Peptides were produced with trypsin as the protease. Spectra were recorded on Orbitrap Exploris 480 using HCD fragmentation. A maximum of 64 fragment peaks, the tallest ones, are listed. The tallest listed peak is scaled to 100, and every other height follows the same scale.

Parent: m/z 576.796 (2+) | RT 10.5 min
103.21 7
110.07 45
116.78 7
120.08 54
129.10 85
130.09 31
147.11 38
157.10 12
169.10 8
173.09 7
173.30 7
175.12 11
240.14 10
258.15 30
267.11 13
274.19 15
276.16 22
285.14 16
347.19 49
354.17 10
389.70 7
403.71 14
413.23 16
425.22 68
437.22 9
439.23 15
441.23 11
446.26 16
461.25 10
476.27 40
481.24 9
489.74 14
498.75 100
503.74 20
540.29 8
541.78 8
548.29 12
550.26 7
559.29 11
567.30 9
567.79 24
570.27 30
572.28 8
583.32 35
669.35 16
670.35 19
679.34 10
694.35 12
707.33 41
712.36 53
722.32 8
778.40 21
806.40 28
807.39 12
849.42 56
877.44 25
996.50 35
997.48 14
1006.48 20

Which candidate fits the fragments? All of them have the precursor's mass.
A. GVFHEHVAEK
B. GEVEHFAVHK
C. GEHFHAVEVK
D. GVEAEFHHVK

Option A.

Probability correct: 0.99
Fragment matches: y1 147.11, y2 276.16, y3 347.19, y4 446.26, y5 583.32, y6 712.36, y7 849.42, y7^2 425.22, y8 996.50, y8^2 498.75, y9^2 548.29, b2 157.10, b4 441.23, b5 570.27, b6 707.33, b6^2 354.17, b7 806.40, b7^2 403.71, b8 877.44, b8^2 439.23, b9 1006.48, b9^2 503.74, y1-NH3 130.09, y2-H2O 258.15, y6-H2O 694.35, y8-H2O^2 489.74, a2 129.10, a4 413.23, a6 679.34, a7 778.40, p-H2O^2 567.79, int HE 267.11, int FH 285.14, int EHVA 437.22, immonium H 110.07, immonium F 120.08